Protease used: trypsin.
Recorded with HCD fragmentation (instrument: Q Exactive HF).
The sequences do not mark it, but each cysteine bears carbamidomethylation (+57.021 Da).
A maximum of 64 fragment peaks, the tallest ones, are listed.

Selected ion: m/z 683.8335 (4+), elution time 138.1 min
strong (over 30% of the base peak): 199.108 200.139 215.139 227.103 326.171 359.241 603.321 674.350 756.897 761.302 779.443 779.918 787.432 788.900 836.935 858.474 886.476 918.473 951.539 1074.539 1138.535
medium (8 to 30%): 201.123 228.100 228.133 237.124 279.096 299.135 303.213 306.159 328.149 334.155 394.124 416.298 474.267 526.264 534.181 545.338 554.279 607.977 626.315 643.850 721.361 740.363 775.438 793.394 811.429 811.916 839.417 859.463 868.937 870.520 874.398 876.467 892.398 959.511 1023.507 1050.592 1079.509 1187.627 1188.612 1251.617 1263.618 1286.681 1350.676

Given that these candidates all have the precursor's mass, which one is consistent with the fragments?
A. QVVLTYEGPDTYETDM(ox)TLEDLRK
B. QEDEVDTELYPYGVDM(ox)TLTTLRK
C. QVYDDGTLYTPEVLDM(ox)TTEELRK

Option C. Ion matches (b and y): 3 for A, 2 for B and 15 for C.

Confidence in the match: very strong, 99%
Ions assigned: 200.139 -> a2; 228.133 -> b2; 303.213 -> y2; 326.171 -> int PEV; 328.149 -> int TPE; 394.124 -> int YDD; 416.298 -> y3; 526.264 -> y13^3; 545.338 -> y4; 554.279 -> int PEVLD; 626.315 -> y10^2; 740.363 -> y12^2; 756.897 -> y13-CH4SO^2; 761.302 -> b7-H2O; 788.900 -> y13^2; 839.417 -> y14^2; 876.467 -> y7; 892.398 -> b8; 959.511 -> y8-CH4SO; 1023.507 -> y8; 1074.539 -> y9-CH4SO; 1138.535 -> y9; 1187.627 -> y10-CH4SO; 1251.617 -> y10; 1286.681 -> y11-CH4SO; 1350.676 -> y11
Probably co-isolated: TLVDM(ox)RYPSLAIAEDIAR (3+, m/z 684.03): 215.139 -> b2; 359.241 -> y3; 474.267 -> y4; 787.432 -> y7; 1079.509 -> b9